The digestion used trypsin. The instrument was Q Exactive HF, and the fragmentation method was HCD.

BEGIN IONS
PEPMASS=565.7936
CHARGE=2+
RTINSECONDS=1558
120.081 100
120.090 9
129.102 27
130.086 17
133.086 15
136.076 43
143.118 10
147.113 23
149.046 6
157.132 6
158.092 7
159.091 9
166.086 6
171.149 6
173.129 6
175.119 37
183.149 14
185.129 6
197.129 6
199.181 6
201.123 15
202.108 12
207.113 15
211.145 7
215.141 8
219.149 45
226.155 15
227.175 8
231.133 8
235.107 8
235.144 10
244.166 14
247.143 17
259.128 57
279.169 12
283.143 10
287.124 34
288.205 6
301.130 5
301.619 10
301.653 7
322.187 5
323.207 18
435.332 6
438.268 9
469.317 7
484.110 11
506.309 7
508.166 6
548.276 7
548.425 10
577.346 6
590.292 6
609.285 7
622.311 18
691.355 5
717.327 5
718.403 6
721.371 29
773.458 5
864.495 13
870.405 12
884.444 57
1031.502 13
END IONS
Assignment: VFYVNWFR
Conf.: 0.99
Modifications: none
Formula: C58H75N13O11
Monoisotopic mass: 1129.5709 Da
Matched intensity: 40%
Cleavages seen: 6 of 7
Precursor neutral mass: 1129.573 Da
Peak labels: 120.081 [immonium F]; 136.076 [immonium Y]; 158.092 [y1-NH3]; 159.091 [immonium W]; 175.119 [y1]; 219.149 [a2]; 247.143 [b2]; 322.187 [y2]; 622.311 [y4]; 721.371 [y5]; 884.444 [y6]; 1031.502 [y7]